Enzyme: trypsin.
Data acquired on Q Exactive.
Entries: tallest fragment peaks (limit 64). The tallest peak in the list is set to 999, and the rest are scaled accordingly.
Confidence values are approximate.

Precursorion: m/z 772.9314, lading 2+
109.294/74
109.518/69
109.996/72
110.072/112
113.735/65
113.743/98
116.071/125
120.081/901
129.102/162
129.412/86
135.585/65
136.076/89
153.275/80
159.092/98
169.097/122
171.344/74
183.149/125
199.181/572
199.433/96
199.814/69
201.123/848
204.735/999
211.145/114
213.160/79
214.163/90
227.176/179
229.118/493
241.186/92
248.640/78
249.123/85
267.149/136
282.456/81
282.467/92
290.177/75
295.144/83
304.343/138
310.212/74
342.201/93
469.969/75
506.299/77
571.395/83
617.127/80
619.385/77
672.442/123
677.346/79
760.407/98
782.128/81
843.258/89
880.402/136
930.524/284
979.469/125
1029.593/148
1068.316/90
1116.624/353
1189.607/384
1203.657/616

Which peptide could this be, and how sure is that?
1) DLISSVEETGLILR - confident, 99%

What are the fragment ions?
571.40 -> y5 | 672.44 -> y6 | 930.52 -> y8 | 1029.59 -> y9 | 1116.62 -> y10 | 1203.66 -> y11 | 229.12 -> b2 | 342.20 -> b3 | 506.30 -> y9-H2O²⁺ | 201.12 -> a2

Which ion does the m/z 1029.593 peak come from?
The peak at m/z 1029.593 is y9: the last 9 residues (VEETGLILR), charge 1+.

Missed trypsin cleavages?
No.

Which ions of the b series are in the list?
b2 and b3.